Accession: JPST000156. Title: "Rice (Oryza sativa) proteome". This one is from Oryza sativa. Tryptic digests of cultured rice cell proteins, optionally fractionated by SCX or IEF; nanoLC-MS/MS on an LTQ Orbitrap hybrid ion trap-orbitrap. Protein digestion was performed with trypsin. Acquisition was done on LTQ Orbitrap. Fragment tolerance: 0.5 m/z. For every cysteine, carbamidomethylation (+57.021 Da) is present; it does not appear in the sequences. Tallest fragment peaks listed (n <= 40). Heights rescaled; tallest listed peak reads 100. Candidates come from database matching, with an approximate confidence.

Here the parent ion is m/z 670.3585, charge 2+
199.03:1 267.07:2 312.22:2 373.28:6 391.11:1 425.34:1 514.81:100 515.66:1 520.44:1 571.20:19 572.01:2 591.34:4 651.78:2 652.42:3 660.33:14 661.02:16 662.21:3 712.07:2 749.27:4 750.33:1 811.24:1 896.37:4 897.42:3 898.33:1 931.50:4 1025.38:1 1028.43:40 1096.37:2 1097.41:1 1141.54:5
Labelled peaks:
312.22 b3
514.81 y10^2+
571.20 y11^2+
591.34 y5
660.33 y6-H2O
749.27 b8
750.33 b8 isotope
931.50 y9
1028.43 y10
1141.54 y11
Candidate sequences:
1) VVIPPGVSDEEAK - probable, 90%
Modified residues: none | Formula: C59H98N14O21 | Theoretical neutral mass: 1338.7031 Da | Explained intensity: 78% | Bond coverage: 4 of 12 | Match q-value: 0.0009 | Species: Oryza sativa | Stretches of unproven order: P5-S8, D9-K13